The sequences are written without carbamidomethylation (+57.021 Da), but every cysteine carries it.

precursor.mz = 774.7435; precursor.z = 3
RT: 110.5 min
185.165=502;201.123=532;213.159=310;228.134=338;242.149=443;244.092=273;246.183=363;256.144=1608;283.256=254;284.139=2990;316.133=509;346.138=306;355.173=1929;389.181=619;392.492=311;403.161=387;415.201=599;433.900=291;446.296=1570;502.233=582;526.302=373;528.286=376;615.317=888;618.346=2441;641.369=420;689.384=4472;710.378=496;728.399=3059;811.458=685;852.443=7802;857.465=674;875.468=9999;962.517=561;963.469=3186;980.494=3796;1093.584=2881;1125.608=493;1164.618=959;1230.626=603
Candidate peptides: {"SPAM(ox)VLLFPWAIQYAGDSLVK": "near certain"}
Molecular formula: C110H168N24O29S
Calculated mass: 2321.2130 Da
Precursor mass error: -1.9 ppm
Matched intensity: 92%
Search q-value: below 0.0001
Protein: Fructose-bisphosphate aldolase (SMACR_07347, A0A8S8ZM75)
Location: 48-68
Measured neutral mass: 2321.209 Da
Matched peaks:
185.165=502 "internal VL-28";201.123=532 "internal SL";213.159=310 "internal VL";228.134=338 "a(3)";242.149=443 "internal IQ";244.092=273 "internal AGD";246.183=363 "y(2)";256.144=1608 "internal PW-28";283.256=254 "?";284.139=2990 "internal PW";316.133=509 "internal PAM(ox)";346.138=306 "?";355.173=1929 "internal PWA";389.181=619 "?";392.492=311 "?";403.161=387 "b(4)";415.201=599 "internal PAM(ox)V";433.900=291 "?";446.296=1570 "y(4)";502.233=582 "b(5)";526.302=373 "?";528.286=376 "internal PAM(ox)VL";615.317=888 "b(6)";618.346=2441 "y(6)";641.369=420 "internal PAM(ox)VLL";689.384=4472 "y(7)";710.378=496 "?";728.399=3059 "b(7)";811.458=685 "?";852.443=7802 "y(8)";857.465=674 "b(8)-18";875.468=9999 "b(8)";962.517=561 "?";963.469=3186 "y(9)-17";980.494=3796 "y(9)";1093.584=2881 "y(10)";1125.608=493 "?";1164.618=959 "y(11)";1230.626=603 "?"

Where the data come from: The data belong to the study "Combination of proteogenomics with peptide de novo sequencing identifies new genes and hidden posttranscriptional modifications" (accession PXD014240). The biological material was derived from Sordaria macrospora. Sample details: strain: R19027 (wild type); genotype: wild type; genome: PRJNA391581; material: mycelium; time: 7 days; medium: BMM liquid medium; method: trypsin digestion, pH 8. Proteolytic enzyme: trypsin.